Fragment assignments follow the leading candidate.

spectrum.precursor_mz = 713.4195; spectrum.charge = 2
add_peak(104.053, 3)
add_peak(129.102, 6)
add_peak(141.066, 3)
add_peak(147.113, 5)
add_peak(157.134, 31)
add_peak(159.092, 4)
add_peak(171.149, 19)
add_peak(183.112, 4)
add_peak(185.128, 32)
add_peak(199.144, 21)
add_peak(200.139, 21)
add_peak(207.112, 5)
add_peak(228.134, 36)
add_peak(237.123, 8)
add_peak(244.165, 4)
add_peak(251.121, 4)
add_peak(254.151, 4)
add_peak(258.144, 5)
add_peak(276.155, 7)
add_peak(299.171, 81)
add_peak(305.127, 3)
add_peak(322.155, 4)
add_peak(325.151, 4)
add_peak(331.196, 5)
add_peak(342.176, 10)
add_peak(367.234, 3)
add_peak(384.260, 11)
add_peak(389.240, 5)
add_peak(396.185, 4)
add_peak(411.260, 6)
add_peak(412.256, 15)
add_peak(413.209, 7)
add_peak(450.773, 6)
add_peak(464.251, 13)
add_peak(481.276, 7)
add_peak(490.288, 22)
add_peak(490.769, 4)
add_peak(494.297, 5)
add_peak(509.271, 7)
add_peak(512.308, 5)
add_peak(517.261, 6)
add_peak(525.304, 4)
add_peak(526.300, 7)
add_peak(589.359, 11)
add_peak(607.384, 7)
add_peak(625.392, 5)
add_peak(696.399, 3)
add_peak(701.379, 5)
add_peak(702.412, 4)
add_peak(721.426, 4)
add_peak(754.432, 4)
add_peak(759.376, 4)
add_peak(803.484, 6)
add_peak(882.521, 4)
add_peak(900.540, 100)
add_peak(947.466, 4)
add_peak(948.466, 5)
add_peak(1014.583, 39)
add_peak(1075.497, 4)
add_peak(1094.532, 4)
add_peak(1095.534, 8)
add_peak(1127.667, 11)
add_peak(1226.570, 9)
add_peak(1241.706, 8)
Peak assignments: 900.540 [y8]; 299.171 [b3]; 1014.583 [y9]; 228.134 [int. LN]; 185.128 [b2]; 157.134 [a2]; 490.288 [y4]; 200.139 [int. LN-CO]; 412.256 [b4]; 589.359 [y5]; 1127.667 [y10]; 384.260 [a4]; 342.176 [int. NLN]; 1241.706 [y11]; 526.300 [b5]; 509.271 [b5-NH3]; 276.155 [y2]; 411.260 [int. PTLV]; 129.102 [y1-H2O]; 450.773 [y8++]; 803.484 [y7]; 512.308 [int. PTLVT]; 147.113 [y1]; 258.144 [y2-H2O]; 625.392 [int. PTLVTI]; 389.240 [y3]; 882.521 [y8-H2O]
Proposed peptide: ALNLNPTLVTIEK
Match probability: 99%
Modified residues: none
Matched intensity: 70%
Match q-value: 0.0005
Protein match: Myosin light chain alkali (PSYICH_LOCUS12988, A0A9P0GK47)
Position in protein: 38-50
Species: Psylliodes chrysocephalus
Precursor neutral mass: 1424.824 Da

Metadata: Source species: Psylliodes chrysocephalus. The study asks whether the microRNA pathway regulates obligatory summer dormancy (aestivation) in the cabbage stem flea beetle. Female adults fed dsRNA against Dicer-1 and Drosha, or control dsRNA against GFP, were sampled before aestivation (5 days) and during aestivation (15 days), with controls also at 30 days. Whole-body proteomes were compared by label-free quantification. Experimental condition: material: whole body, adult females (pool of 4). Digestion: trypsin. Tandem mass spectra were obtained on Q Exactive by means of HCD fragmentation.